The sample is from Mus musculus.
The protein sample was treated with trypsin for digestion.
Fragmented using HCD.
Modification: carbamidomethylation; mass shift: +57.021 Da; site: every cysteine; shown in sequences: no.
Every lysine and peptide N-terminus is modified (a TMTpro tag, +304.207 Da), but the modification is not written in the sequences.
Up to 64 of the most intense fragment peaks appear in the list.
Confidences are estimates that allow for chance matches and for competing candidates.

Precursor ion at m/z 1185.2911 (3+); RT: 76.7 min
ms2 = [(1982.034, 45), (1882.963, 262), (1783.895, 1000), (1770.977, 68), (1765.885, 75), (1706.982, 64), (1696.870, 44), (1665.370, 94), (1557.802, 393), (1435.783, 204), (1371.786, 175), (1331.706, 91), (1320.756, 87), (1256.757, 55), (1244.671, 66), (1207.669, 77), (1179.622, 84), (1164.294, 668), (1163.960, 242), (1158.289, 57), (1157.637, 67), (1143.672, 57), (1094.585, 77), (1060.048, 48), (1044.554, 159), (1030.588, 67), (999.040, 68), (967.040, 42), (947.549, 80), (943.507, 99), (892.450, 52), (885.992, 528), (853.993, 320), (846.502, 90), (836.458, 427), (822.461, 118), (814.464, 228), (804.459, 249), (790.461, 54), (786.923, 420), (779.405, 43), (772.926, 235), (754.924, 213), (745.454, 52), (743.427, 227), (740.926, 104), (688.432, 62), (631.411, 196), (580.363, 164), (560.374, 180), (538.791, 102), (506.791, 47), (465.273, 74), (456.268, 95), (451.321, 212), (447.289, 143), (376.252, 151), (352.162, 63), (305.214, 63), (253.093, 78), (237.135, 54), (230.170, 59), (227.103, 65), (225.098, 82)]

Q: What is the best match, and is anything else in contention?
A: {"AALAGGTTM(+15.99)IIDHVVPEPESSLTEAYEK": "high"}

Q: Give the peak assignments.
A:
- y1, 451.321
- y2, 580.363
- y3, 743.427
- y4, 814.464
- y5, 943.507
- y6, 1044.554
- y7, 1157.637
- y8, 1244.671
- y9, 1331.706
- y11, 1557.802
- y11 2+, 779.405
- y13, 1783.895
- y13 2+, 892.450
- y14, 1882.963
- y15, 1982.034
- y16 2+, 1060.048
- b1, 376.252
- b2, 447.289
- b3, 560.374
- b4, 631.411
- b5, 688.432
- b6, 745.454
- b7, 846.502
- b8, 947.549
- b9, 1094.585
- b10, 1207.669
- b11, 1320.756
- b12, 1435.783
- b13 2+, 786.923
- b14 2+, 836.458
- b15, 1770.977
- b15 2+, 885.992
- b17 2+, 999.040
- y13-H2O, 1765.885
- b9-CH4SO, 1030.588
- b10-CH4SO, 1143.672
- b11-CH4SO, 1256.757
- b12-CH4SO, 1371.786
- b15-CH4SO, 1706.982
- precursor-CH4SO 3+, 1163.960
- precursor-NH3 3+, 1179.622
- DH-CO internal, 225.098
- PE internal, 227.103
- HV internal, 237.135
- DH internal, 253.093
- DHV internal, 352.162
- whole tag, 305.214
- precursor-CH4SO 3+ isotope, 1164.294

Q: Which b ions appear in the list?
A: b1, b2, b3, b4, b5, b6, b7, b8, b9, b10, b11, b12, b13, b14, b15 and b17.

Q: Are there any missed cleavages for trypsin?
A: The peptide contains none.